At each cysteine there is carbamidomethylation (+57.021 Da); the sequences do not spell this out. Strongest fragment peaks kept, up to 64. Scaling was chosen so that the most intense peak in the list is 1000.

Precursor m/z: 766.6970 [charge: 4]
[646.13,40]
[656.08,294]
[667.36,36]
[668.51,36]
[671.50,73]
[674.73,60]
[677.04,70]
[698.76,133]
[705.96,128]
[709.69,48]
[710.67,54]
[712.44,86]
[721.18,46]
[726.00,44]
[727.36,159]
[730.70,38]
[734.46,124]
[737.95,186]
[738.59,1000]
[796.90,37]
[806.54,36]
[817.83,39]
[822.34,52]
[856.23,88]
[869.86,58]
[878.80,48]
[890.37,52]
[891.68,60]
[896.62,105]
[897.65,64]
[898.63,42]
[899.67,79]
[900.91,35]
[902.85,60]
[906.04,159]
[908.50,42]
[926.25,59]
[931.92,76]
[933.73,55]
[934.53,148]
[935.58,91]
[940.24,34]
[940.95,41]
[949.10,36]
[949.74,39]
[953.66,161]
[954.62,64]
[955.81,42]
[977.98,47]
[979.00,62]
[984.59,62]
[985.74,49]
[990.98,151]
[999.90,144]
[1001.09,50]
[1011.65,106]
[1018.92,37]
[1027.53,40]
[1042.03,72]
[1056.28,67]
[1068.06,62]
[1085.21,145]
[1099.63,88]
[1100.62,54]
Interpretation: DARASLLTGVDTLARAVSVTLGPKGRNVLI (very high, 99%)
Mods: none | Molecular formula: C133H235N41O41 | Calculated monoisotopic mass: 3062.7564 Da | Precursor mass error: +0.8 ppm | Intensity explained: 24% | Bond coverage: 7 of 29 | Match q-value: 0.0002 | Protein: Heat shock protein 60, mitochondrial (hsp60, Q09864) | Location: 42-71
Marked peaks: 656.08 is y(19)^3+, 671.50 is y(6), 727.36 is b(7) or y(21)^3+, 856.23 is b(17)^2+, 896.62 is y(8), 897.65 is y(8) 13C, 953.66 is y(9), 954.62 is y(9) 13C, 984.59 is b(10), 985.74 is b(10) 13C, 999.90 is b(20)^2+, 1099.63 is b(11), 1100.62 is b(11) 13C

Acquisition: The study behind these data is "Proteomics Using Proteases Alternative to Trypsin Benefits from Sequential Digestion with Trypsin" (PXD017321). Derived from Schizosaccharomyces pombe OY26. Experimental condition: strain: oy26; material: whole cell lysate; extract: in-gel digest with AspN. Digestion of the proteins employed Asp-N. Note that the data were acquired on LTQ Orbitrap Elite with CID fragmentation. The fragment scans are low resolution (about ±0.5 m/z).